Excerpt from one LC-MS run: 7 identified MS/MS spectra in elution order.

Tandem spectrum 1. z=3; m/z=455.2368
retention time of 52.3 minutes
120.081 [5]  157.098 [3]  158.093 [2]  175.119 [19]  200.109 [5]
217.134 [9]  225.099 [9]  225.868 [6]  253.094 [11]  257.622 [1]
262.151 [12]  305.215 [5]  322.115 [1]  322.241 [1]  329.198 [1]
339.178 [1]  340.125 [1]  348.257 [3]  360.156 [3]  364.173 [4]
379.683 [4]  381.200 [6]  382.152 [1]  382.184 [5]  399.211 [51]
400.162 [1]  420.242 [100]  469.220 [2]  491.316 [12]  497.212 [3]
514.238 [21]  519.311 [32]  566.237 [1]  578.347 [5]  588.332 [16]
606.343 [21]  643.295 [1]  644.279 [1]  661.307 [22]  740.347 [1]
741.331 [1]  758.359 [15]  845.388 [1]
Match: (+304.21)-DVSPFDHSR
Probability correct: 0.99
Calculated mass: 1362.6853 Da; Protein: Tyrosine-protein phosphatase non-receptor type 1 (Ptpn1, P20417); Residues the ladder does not order: none
Peaks accounted for: 175.119 = y1 +R; 262.151 = y2 +S; 399.211 = y3 +H; 200.109 = y3^2; 514.238 = y4 +D; 257.622 = y4^2; 661.307 = y5 +F; 758.359 = y6 +P; 379.683 = y6^2; 845.388 = y7 +S; 420.242 = b1 +(+304.21)-D; 519.311 = b2 +V; 606.343 = b3 +S; 158.093 = y1-NH3; 381.200 = y3-H2O; 382.184 = y3-NH3; 497.212 = y4-NH3; 643.295 = y5-H2O; 644.279 = y5-NH3; 740.347 = y6-H2O; 741.331 = y6-NH3; 588.332 = b3-H2O; 491.316 = a2; 578.347 = a3; 225.099 = int. HS; 253.094 = int. DH; 322.115 = int. DHS-H2O; 340.125 = int. DHS; 360.156 = int. PFD; 400.162 = int. FDH; 120.081 = imm F; 305.215 = cleaved tag

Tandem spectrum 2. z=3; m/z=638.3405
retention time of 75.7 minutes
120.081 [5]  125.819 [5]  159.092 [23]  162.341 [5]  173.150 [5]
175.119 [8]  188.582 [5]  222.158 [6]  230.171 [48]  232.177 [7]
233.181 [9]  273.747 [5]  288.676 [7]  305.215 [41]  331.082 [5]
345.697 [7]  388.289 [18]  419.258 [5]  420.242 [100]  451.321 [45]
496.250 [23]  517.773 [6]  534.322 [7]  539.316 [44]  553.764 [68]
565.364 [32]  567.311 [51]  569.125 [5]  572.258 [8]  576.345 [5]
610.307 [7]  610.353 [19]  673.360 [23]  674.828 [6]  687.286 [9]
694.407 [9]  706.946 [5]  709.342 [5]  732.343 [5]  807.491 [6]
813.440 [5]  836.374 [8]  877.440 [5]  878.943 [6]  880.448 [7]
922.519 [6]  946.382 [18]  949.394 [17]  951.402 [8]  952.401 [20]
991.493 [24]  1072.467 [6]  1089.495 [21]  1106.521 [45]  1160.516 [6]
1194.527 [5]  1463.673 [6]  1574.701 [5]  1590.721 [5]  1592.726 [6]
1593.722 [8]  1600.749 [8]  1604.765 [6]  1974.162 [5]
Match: (+304.21)-DRNWDDIENK(+304.21)
Probability correct: 0.99
Calculated mass: 1911.9936 Da; Protein: Centrosomal protein 170 (Cep170, A0A0G2K315); Residues the ladder does not order: W4-D5
Peaks accounted for: 451.321 = y1 +K(+304.21); 565.364 = y2 +N; 694.407 = y3 +E; 807.491 = y4 +I; 922.519 = y5 +D; 420.242 = b1 +(+304.21)-D; 576.345 = b2 +R; 288.676 = b2^2; 345.697 = b3^2 +N; 991.493 = b5 +WD; 496.250 = b5^2; 1106.521 = b6 +D; 553.764 = b6^2; 610.307 = b7^2 +I; 674.828 = b8^2 +E; 673.360 = b3-NH3; 1089.495 = b6-NH3; 572.258 = int. RNWD; 159.092 = imm W; 305.215 = cleaved tag

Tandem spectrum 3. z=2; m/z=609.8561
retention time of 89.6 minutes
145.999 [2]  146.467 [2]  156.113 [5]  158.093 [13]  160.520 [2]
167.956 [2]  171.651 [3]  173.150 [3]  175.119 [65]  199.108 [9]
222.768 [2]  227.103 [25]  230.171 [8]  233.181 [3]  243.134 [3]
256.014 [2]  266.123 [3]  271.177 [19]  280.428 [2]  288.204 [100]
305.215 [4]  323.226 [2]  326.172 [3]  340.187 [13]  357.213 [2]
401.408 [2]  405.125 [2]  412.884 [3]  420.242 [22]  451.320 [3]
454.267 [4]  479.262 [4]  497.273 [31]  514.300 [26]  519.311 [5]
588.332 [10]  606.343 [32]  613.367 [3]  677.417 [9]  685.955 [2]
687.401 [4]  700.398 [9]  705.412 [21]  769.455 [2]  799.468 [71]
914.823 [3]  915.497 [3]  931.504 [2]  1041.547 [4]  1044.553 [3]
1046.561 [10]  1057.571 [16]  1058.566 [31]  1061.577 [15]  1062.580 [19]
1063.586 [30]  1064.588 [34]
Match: (+304.21)-DVSVPELR
Probability correct: 0.99
Calculated mass: 1217.6940 Da; Protein: NADPH:adrenodoxin oxidoreductase, mitochondrial (Fdxr, P56522); Residues the ladder does not order: P5-E6
Peaks accounted for: 175.119 = y1 +R; 288.204 = y2 +L; 514.300 = y4 +PE; 613.367 = y5 +V; 700.398 = y6 +S; 799.468 = y7 +V; 420.242 = b1 +(+304.21)-D; 519.311 = b2 +V; 606.343 = b3 +S; 705.412 = b4 +V; 931.504 = b6 +PE; 158.093 = y1-NH3; 271.177 = y2-NH3; 497.273 = y4-NH3; 588.332 = b3-H2O; 687.401 = b4-H2O; 677.417 = a4; 199.108 = int. PE-CO; 227.103 = int. PE; 243.134 = int. EL; 326.172 = int. VPE; 340.187 = int. PEL; 305.215 = cleaved tag

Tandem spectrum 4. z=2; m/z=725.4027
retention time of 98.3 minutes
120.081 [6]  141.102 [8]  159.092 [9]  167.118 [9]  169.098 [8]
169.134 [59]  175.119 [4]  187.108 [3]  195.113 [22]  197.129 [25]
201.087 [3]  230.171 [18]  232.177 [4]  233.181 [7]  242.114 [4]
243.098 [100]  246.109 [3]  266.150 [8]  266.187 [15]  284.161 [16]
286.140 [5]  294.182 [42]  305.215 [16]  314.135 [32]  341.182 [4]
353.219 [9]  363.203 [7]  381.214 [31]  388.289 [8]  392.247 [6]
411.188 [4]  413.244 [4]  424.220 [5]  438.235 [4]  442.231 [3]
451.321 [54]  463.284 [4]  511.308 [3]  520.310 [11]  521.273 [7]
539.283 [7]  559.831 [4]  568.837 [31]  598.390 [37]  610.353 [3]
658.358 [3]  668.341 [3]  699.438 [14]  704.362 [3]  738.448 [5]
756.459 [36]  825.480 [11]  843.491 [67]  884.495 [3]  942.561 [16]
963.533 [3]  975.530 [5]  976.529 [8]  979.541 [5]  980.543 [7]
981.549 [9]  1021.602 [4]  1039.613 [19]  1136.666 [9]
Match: (+42.01)-AEAPPVSGTFK(+304.21)
Probability correct: 0.99
Calculated mass: 1448.7836 Da; Protein: Nuclear transcription factor, X-box binding 1 (Nfx1, A0ABK0M1C8); Residues the ladder does not order: A1-E2
Peaks accounted for: 451.321 = y1 +K(+304.21); 598.390 = y2 +F; 699.438 = y3 +T; 756.459 = y4 +G; 843.491 = y5 +S; 942.561 = y6 +V; 1039.613 = y7 +P; 520.310 = y7^2; 1136.666 = y8 +P; 568.837 = y8^2; 243.098 = b2 +(+42.01)-AE; 314.135 = b3 +A; 411.188 = b4 +P; 738.448 = y4-H2O; 825.480 = y5-H2O; 413.244 = y5-H2O^2; 1021.602 = y7-H2O; 511.308 = y7-H2O^2; 559.831 = y8-H2O^2; 286.140 = a3; 141.102 = int. AP-CO; 167.118 = int. PP-CO; 169.098 = int. AP; 169.134 = int. PV-CO; 187.108 = int. VS; 195.113 = int. PP; 197.129 = int. PV; 201.087 = int. EA; 246.109 = int. SGT; 266.150 = int. APP; 284.161 = int. PVS; 294.182 = int. PPV; 341.182 = int. PVSG; 381.214 = int. PPVS; 438.235 = int. PPVSG; 442.231 = int. PVSGT; 539.283 = int. PPVSGT; 120.081 = imm F; 305.215 = cleaved tag

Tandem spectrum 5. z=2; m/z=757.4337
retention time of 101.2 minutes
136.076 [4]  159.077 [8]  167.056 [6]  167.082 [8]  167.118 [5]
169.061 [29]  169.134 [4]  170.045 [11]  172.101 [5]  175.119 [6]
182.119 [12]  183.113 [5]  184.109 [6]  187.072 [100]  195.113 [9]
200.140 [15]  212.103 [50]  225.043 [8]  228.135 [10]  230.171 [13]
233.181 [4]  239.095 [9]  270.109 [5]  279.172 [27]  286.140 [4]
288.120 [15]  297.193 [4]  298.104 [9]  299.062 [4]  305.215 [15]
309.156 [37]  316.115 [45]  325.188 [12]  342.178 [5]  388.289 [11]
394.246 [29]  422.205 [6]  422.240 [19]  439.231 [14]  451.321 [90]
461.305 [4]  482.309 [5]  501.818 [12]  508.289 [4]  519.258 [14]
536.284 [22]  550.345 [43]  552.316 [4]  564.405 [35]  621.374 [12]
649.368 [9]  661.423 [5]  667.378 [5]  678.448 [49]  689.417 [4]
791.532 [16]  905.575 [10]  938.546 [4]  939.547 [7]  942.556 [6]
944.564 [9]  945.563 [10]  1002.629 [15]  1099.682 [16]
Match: (+42.01)-SGEVPPNINIK(+304.21)
Probability correct: 0.99
Calculated mass: 1512.8472 Da; Protein: Sideroflexin-1 (Sfxn1, Q63965); Residues the ladder does not order: S1-G2
Peaks accounted for: 451.321 = y1 +K(+304.21); 564.405 = y2 +I; 678.448 = y3 +N; 791.532 = y4 +I; 905.575 = y5 +N; 1002.629 = y6 +P; 501.818 = y6^2; 1099.682 = y7 +P; 550.345 = y7^2; 187.072 = b2 +(+42.01)-SG; 316.115 = b3 +E; 661.423 = y3-NH3; 169.061 = b2-H2O; 298.104 = b3-H2O; 159.077 = a2; 288.120 = a3; 167.118 = int. PP-CO; 184.109 = int. PN-CO; 195.113 = int. PP; 200.140 = int. NI-CO; 212.103 = int. PN; 228.135 = int. NI; 286.140 = int. GEV; 309.156 = int. PPN; 325.188 = int. PNI; 342.178 = int. NIN; 422.240 = int. PPNI; 439.231 = int. PNIN; 536.284 = int. PPNIN; 552.316 = int. PNINI; 649.368 = int. PPNINI; 305.215 = cleaved tag

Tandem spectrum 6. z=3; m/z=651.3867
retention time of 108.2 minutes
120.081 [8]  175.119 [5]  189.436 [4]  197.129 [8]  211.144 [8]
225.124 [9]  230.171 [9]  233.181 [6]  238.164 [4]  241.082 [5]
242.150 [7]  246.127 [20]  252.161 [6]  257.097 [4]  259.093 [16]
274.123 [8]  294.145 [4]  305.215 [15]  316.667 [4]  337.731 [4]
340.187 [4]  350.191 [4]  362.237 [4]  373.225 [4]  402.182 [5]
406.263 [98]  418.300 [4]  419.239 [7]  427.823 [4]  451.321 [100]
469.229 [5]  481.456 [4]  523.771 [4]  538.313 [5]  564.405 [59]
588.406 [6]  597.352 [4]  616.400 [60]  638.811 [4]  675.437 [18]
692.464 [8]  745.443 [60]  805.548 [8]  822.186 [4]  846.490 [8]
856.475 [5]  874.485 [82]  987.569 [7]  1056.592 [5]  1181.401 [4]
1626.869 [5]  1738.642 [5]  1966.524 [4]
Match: (+304.21)-TPLEELC(+57.02)LQIK(+304.21)
Probability correct: 0.99
Calculated mass: 1951.1309 Da; Residues the ladder does not order: P2-L3
Peaks accounted for: 451.321 = y1 +K(+304.21); 564.405 = y2 +I; 692.464 = y3 +Q; 805.548 = y4 +L; 406.263 = b1 +(+304.21)-T; 616.400 = b3 +PL; 745.443 = b4 +E; 874.485 = b5 +E; 987.569 = b6 +L; 675.437 = y3-NH3; 856.475 = b5-H2O; 588.406 = a3; 846.490 = a5; 211.144 = int. PL; 241.082 = int. EE-H2O; 242.150 = int. LQ; 246.127 = int. LC(+57.02)-CO; 259.093 = int. EE; 274.123 = int. LC(+57.02); 340.187 = int. PLE; 402.182 = int. C(+57.02)LQ; 469.229 = int. PLEE; 305.215 = cleaved tag

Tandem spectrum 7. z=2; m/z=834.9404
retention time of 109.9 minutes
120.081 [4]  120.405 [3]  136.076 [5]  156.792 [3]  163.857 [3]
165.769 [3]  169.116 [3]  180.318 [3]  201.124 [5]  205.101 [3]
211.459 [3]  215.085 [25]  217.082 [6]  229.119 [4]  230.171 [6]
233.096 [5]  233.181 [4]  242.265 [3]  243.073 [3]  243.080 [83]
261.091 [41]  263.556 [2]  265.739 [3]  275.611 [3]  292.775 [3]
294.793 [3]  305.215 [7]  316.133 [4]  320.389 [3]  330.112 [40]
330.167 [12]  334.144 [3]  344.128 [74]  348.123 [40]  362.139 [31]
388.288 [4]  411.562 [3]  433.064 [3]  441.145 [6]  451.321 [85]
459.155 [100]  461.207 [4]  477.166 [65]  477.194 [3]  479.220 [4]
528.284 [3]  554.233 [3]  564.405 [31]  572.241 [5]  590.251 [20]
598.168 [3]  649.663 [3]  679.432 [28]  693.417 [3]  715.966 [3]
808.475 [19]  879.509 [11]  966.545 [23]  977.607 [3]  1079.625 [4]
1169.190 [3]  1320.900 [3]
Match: (+42.01)-SMTDLLSAEDIK(+304.21)
Probability correct: 0.99
Calculated mass: 1667.8612 Da; Protein: Parvalbumin alpha (Pvalb, P02625); Residues the ladder does not order: S1-M2
Peaks accounted for: 451.321 = y1 +K(+304.21); 564.405 = y2 +I; 679.432 = y3 +D; 808.475 = y4 +E; 879.509 = y5 +A; 966.545 = y6 +S; 1079.625 = y7 +L; 261.091 = b2 +(+42.01)-SM; 362.139 = b3 +T; 477.166 = b4 +D; 590.251 = b5 +L; 243.080 = b2-H2O; 344.128 = b3-H2O; 459.155 = b4-H2O; 572.241 = b5-H2O; 233.096 = a2; 334.144 = a3; 201.124 = int. LS; 217.082 = int. TD; 229.119 = int. DL; 330.112 = int. MTD-H2O; 330.167 = int. TDL; 348.123 = int. MTD; 461.207 = int. MTDL; 305.215 = cleaved tag

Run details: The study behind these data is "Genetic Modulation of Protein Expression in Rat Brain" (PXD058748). The material is from Rattus norvegicus. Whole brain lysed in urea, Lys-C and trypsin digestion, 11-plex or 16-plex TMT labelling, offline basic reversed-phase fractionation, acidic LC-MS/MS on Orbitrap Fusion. Conditions of this sample: material: whole brain. Proteolytic enzyme: trypsin. Mass spectrometer Orbitrap Fusion, fragmentation HCD.